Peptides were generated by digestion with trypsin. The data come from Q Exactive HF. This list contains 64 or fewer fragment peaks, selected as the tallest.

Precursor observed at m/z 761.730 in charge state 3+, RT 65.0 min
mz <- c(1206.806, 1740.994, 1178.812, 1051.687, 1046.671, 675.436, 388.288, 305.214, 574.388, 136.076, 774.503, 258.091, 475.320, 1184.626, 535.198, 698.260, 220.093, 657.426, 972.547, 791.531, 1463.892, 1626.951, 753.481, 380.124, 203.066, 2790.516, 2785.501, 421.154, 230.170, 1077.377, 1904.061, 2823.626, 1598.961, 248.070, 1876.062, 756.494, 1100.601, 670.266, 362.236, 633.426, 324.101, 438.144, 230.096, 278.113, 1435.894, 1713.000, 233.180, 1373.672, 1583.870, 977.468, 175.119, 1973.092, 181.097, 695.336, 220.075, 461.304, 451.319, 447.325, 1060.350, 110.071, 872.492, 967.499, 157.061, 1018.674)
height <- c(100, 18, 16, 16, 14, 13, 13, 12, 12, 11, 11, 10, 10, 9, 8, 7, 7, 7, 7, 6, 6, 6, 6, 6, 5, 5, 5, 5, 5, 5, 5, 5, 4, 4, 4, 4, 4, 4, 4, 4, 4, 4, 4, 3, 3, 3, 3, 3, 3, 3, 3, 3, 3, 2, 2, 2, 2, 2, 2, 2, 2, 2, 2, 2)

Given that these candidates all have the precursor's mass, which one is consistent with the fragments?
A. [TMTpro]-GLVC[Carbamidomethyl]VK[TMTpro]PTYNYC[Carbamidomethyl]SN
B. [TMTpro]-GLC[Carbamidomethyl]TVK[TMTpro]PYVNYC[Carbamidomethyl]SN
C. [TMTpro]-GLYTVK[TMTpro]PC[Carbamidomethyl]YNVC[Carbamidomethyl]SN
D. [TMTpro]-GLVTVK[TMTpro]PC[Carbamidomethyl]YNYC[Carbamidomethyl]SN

It is D, [TMTpro]-GLVTVK[TMTpro]PC[Carbamidomethyl]YNYC[Carbamidomethyl]SN. The b and y ions that match come to 9 for A, 7 for B, 5 for C and 13 for D.

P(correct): 0.99
Peak identities:
220.093  y2
380.124  y3
1077.377  y8
362.236  b1
475.320  b2
574.388  b3
675.436  b4
774.503  b5
1206.806  b6
1463.892  b8
1626.951  b9
1740.994  b10
1904.061  b11
203.066  y2-NH3
1060.350  y8-NH3
657.426  b4-H2O
756.494  b5-H2O
447.325  a2
1178.812  a6
1435.894  a8
1598.961  a9
1713.000  a10
1876.062  a11
220.075  int C[Carbamidomethyl]S-CO
230.096  int PC[Carbamidomethyl]-CO
248.070  int C[Carbamidomethyl]S
258.091  int PC[Carbamidomethyl]
278.113  int YN
324.101  int C[Carbamidomethyl]Y
421.154  int PC[Carbamidomethyl]Y
438.144  int C[Carbamidomethyl]YN
535.198  int PC[Carbamidomethyl]YN
633.426  int TVK[TMTpro]
698.260  int PC[Carbamidomethyl]YNY
136.076  imm Y
305.214  whole tag